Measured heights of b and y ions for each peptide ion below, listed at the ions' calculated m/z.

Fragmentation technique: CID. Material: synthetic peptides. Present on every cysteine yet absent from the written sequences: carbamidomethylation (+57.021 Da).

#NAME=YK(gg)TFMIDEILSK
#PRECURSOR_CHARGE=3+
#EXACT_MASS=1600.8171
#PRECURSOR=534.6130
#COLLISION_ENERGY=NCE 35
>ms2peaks
(234.145 0.130) <y2>
(295.181 0.010) <y5(2+)>
(327.666 0.010) <b4(2+)>
(347.229 0.160) <y3>
(352.695 0.140) <y6(2+)>
(393.186 0.130) <b5(2+)>
(406.208 0.030) <b2>
(409.237 0.480) <y7(2+)>
(449.728 0.660) <b6(2+)>
(460.313 0.130) <y4>
(474.757 0.050) <y8(2+)>
(507.256 0.220) <b3>
(548.291 0.020) <y9(2+)>
(571.763 0.080) <b8(2+)>
(589.356 0.170) <y5>
(598.815 0.030) <y10(2+)>
(628.305 0.180) <b9(2+)>
(654.325 0.090) <b4>
(684.847 0.150) <b10(2+)>
(704.383 1.000) <y6>
(719.884 0.030) <y11(2+)>
(728.363 0.090) <b11(2+)>
(785.365 0.570) <b5>
(817.467 0.260) <y7>
(898.449 0.080) <b6>
(1142.519 0.010) <b8>

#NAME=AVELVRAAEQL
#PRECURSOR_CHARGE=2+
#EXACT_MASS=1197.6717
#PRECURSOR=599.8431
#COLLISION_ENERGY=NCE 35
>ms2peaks
(260.160 0.110) <y2>
(300.155 0.050) <b3>
(370.227 0.020) <b7(2+)>
(389.203 0.190) <y3>
(413.239 0.100) <b4>
(450.269 0.020) <y8(2+)>
(460.240 0.040) <y4>
(470.267 0.150) <b9(2+)>
(512.308 0.120) <b5>
(514.790 0.080) <y9(2+)>
(531.277 0.120) <y5>
(534.296 1.000) <b10(2+)>
(564.325 0.070) <y10(2+)>
(668.409 0.140) <b6>
(687.378 0.160) <y6>
(739.446 0.090) <b7>
(786.447 0.120) <y7>
(810.483 0.660) <b8>
(899.531 0.060) <y8>
(939.526 0.370) <b9>
(1028.573 0.060) <y9>
(1067.584 0.130) <b10>

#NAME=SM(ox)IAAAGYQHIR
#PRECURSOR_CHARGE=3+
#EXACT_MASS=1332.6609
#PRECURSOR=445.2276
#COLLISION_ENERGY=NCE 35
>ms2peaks
(175.119 0.010) <y1>
(235.075 0.130) <b2>
(348.159 0.060) <b3>
(387.206 0.040) <y6(2+)>
(419.196 0.020) <b4>
(422.725 0.070) <y7(2+)>
(425.262 0.030) <y3>
(458.243 0.120) <y8(2+)>
(493.762 0.470) <y9(2+)>
(550.304 1.000) <y10(2+)>
(553.320 0.030) <y4>
(618.292 0.030) <b7>
(623.822 0.020) <y11(2+)>
(773.405 0.020) <y6>

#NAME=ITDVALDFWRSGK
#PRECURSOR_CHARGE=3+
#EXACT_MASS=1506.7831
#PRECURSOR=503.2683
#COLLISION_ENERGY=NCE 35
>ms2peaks
(215.139 0.120) <b2>
(330.166 0.020) <b3>
(390.711 0.050) <y6(2+)>
(429.234 0.020) <b4>
(448.225 0.010) <y7(2+)>
(540.285 0.180) <y9(2+)>
(589.819 0.110) <y10(2+)>
(647.333 1.000) <y11(2+)>
(697.857 0.750) <y12(2+)>

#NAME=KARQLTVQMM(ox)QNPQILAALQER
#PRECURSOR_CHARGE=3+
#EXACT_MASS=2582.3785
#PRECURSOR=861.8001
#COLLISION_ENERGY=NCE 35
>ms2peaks
(273.156 0.010) <y4(2+)>
(304.162 0.020) <y2>
(344.193 0.030) <y6(2+)>
(349.719 0.010) <b6(2+)>
(399.253 0.030) <b7(2+)>
(400.735 0.020) <y7(2+)>
(432.220 0.070) <y3>
(457.277 0.040) <y8(2+)>
(463.283 0.100) <b8(2+)>
(521.306 0.010) <y9(2+)>
(528.803 0.080) <b9(2+)>
(545.304 0.140) <y4>
(569.833 0.080) <y10(2+)>
(597.383 0.020) <b5>
(602.320 0.180) <b10(2+)>
(616.341 0.210) <y5>
(626.854 0.050) <y11(2+)>
(666.350 0.200) <b11(2+)>
(687.378 0.370) <y6>
(698.431 0.190) <b6>
(723.371 0.780) <b12(2+)>
(764.401 0.090) <y13(2+)>
(771.898 0.220) <b13(2+)>
(797.499 0.210) <b7>
(800.462 0.610) <y7>
(829.921 1.000) <y14(2+)>
(835.927 0.720) <b14(2+)>
(892.469 0.280) <b15(2+)>
(893.951 0.090) <y15(2+)>
(913.547 0.360) <y8>
(925.558 0.160) <b8>
(943.485 0.050) <y16(2+)>
(949.011 0.220) <b16(2+)>
(984.530 0.290) <b17(2+)>
(994.009 0.030) <y17(2+)>
(1020.048 0.160) <b18(2+)>
(1041.605 0.080) <y9>
(1050.551 0.020) <y18(2+)>
(1056.598 0.100) <b9>
(1076.590 0.090) <b19(2+)>
(1114.580 0.040) <y19(2+)>
(1138.658 0.820) <y10>
(1140.619 0.170) <b20(2+)>
(1192.630 0.020) <y20(2+)>
(1203.634 0.070) <b10>
(1205.141 0.120) <b21(2+)>
(1228.149 0.030) <y21(2+)>
(1252.701 0.150) <y11>
(1331.692 0.040) <b11>
(1380.759 0.080) <y12>
(1445.735 0.130) <b12>
(1527.795 0.010) <y13>

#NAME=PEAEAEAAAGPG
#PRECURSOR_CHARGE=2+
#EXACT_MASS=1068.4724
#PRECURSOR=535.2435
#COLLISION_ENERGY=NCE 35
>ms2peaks
(173.092 0.190) <y2>
(227.103 0.030) <b2>
(230.114 0.200) <y3>
(298.140 0.020) <b3>
(301.151 0.170) <y4>
(372.188 0.300) <y5>
(427.182 0.050) <b4>
(443.225 0.840) <y6>
(498.219 0.290) <b5>
(572.267 0.050) <y7>
(627.262 1.000) <b6>
(643.305 0.040) <y8>
(698.299 0.520) <b7>
(769.336 0.450) <b8>
(772.347 0.030) <y9>
(840.373 0.480) <b9>
(843.384 0.020) <y10>
(897.395 0.490) <b10>
(972.427 0.010) <y11>

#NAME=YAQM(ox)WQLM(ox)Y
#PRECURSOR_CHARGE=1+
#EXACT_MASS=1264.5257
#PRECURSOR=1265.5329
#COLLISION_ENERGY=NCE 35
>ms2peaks
(442.201 0.040) <y3>
(510.202 0.050) <b4>
(570.259 0.060) <y4>
(696.281 0.160) <b5>
(756.339 0.180) <y5>
(824.340 0.380) <b6>
(903.374 0.170) <y6>
(937.424 0.670) <b7>
(1031.432 0.170) <y7>
(1084.459 1.000) <b8>
(1102.470 0.020) <y8>

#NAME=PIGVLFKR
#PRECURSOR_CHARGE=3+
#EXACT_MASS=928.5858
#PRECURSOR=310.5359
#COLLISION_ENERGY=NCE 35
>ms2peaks
(175.119 0.030) <y1>
(211.144 0.070) <b2>
(225.645 0.060) <y3(2+)>
(268.166 0.050) <b3>
(282.187 0.130) <y4(2+)>
(303.214 0.070) <y2>
(331.721 0.030) <y5(2+)>
(360.232 1.000) <y6(2+)>
(367.234 0.100) <b4>
(416.774 0.580) <y7(2+)>
(450.282 0.160) <y3>
(480.318 0.050) <b5>
(563.366 0.080) <y4>

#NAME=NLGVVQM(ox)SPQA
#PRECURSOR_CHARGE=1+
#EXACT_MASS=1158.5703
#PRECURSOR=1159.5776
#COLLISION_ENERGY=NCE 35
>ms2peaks
(384.224 0.062) <b4>
(402.198 0.083) <y4>
(483.293 0.031) <b5>
(549.234 0.198) <y5>
(611.351 0.104) <b6>
(677.292 0.542) <y6>
(758.387 0.427) <b7>
(776.361 0.510) <y7>
(845.419 1.000) <b8>
(875.429 0.073) <y8>
(932.451 0.615) <y9>
(942.471 0.052) <b9>
(1045.535 0.250) <y10>
(1070.530 0.552) <b10>